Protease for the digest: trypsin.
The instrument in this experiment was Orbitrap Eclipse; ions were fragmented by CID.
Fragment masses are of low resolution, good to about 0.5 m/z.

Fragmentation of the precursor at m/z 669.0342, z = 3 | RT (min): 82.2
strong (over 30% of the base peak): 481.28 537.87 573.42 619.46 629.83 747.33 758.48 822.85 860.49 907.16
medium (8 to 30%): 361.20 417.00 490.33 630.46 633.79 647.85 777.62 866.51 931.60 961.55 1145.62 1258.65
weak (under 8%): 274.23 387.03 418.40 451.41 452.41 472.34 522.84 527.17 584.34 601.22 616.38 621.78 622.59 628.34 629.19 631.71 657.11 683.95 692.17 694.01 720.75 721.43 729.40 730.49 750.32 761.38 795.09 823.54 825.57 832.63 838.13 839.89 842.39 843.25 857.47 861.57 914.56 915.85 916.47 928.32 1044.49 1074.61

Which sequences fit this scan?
{"[TMTpro]-LSGAQAELALQEESVR": 0.99}

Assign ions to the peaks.
- y2, 274.23
- y3, 361.20
- y4, 490.33
- y5, 619.46
- y6, 747.33
- y7, 860.49
- y8, 931.60
- y9, 1044.49
- y9(2+), 522.84
- b1, 418.40
- b5, 761.38
- b6, 832.63
- b6(2+), 417.00
- b7, 961.55
- b7(2+), 481.28
- b8, 1074.61
- b8(2+), 537.87
- b9, 1145.62
- b9(2+), 573.42
- b10, 1258.65
- b10(2+), 629.83
- b11(2+), 694.01
- b12(2+), 758.48
- b13(2+), 822.85
- b14(2+), 866.51
- y4-18, 472.34
- y5-18, 601.22
- y6-18, 729.40
- y7-18, 842.39
- b15-18(2+), 907.16
- y7-18 iso1, 843.25
- y7 iso1, 861.57

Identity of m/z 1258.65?
The peak at m/z 1258.65 is b10: the first 10 residues (LSGAQAELAL), charge 1+.